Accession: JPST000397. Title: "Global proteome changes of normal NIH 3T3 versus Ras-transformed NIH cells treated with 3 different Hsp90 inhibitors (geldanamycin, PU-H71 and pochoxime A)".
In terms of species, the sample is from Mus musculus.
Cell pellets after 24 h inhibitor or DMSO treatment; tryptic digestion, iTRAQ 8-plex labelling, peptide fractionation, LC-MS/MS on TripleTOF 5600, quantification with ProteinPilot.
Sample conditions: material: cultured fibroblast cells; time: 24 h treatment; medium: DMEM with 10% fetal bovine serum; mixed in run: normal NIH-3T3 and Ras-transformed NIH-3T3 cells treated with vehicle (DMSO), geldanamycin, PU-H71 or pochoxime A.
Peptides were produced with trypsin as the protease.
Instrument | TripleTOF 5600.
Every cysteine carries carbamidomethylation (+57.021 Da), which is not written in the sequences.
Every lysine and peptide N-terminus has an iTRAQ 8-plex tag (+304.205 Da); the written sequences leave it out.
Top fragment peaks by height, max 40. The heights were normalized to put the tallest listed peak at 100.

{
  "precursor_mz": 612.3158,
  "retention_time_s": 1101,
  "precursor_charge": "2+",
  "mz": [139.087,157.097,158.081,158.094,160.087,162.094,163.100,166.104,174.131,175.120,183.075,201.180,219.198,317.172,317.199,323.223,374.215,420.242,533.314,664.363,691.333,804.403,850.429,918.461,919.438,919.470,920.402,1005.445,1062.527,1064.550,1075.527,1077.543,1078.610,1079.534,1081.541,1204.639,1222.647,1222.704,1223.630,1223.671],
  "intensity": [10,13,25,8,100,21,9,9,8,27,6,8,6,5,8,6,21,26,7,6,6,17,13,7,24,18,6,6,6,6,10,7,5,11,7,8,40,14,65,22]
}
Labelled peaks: 175.120 (y1), 374.215 (y3), 691.333 (y6), 804.403 (y7), 420.242 (b1), 533.314 (b2), 664.363 (b3), 850.429 (b5), 158.094 (y1-NH3), 1223.630 (precursor)
Leading candidate: DLMADAQR (confidence 0.99)
Calculated monoisotopic mass: 1222.6283 Da | Mass error: -9.2 ppm | Backbone bonds with an ion: 5 of 7 | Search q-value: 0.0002 | Source protein: Arylsulfatase A (Arsa, P50428) | Location: 206-213 | Protein's organism: Mus musculus | Observed mass: 1222.617 Da | Order not shown by the fragments: A4-D5, A6-Q7